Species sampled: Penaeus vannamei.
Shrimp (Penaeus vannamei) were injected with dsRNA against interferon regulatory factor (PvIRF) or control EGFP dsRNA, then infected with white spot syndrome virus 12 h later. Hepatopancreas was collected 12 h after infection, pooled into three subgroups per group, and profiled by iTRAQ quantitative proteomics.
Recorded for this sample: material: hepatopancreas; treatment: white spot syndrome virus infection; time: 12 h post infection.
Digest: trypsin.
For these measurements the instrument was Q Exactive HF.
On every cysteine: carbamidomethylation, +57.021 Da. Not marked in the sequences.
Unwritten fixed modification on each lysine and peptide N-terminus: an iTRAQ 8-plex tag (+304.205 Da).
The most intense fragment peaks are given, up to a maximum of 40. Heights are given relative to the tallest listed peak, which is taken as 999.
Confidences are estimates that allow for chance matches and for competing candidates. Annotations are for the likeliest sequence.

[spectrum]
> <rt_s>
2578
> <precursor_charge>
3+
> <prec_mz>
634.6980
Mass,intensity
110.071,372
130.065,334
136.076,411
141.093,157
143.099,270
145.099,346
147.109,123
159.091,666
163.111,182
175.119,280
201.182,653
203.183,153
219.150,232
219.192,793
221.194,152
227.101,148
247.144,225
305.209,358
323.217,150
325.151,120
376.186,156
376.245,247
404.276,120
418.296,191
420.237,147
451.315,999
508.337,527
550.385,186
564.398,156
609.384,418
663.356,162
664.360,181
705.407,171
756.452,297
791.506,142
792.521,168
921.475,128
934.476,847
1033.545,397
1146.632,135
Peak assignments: 451.315 -> y1, 508.337 -> y2, 609.384 -> y3, 756.452 -> y4, 376.245 -> b1, 705.407 -> b4, 934.476 -> b7, 1033.545 -> b8, 1146.632 -> b9, 305.209 -> whole tag
Best hit: ATLDGGDVLFTGK
Assignment confidence: almost certain
Alternatives: none
Modified residues: only the fixed ones; Precursor mass error: +0.1 ppm; Bonds covered: 8 of 12; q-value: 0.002; Protein's organism: Penaeus vannamei; Precursor neutral mass: 1901.072 Da; Residues whose order the peaks leave open: T2-D4, G5-D7